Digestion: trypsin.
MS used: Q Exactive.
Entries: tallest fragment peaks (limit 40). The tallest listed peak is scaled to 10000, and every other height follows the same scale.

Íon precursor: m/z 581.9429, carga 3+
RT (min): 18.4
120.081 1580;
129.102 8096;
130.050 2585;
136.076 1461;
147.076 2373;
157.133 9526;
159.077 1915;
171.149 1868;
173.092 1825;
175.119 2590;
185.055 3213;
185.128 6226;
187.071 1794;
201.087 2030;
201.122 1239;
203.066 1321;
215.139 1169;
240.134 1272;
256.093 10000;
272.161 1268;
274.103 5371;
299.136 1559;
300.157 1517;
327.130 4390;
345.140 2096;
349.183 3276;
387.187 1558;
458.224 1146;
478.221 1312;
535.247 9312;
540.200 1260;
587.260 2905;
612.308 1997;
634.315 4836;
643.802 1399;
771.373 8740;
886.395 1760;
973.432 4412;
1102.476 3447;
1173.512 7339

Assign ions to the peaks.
[(175.119, "y(1)"), (349.183, "y(3)"), (478.221, "y(4)"), (535.247, "y(5)"), (634.315, "y(6)"), (886.395, "y(8)"), (1102.476, "y(10)"), (1173.512, "y(11)"), (587.260, "y(11)++"), (643.802, "y(12)++"), (185.128, "b(2)"), (300.157, "b(3)"), (387.187, "b(4)"), (458.224, "b(5)"), (157.133, "a(2)"), (272.161, "a(3)"), (159.077, "int(SA)"), (173.092, "int(AE-CO)"), (185.055, "int(DS-H2O)"), (187.071, "int(AD)"), (201.087, "int(AE)"), (203.066, "int(DS)"), (256.093, "int(ADS-H2O)"), (274.103, "int(ADS)"), (345.140, "int(ADSA)")]

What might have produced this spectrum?
1) IADSAIAESDHVGESSR | 99%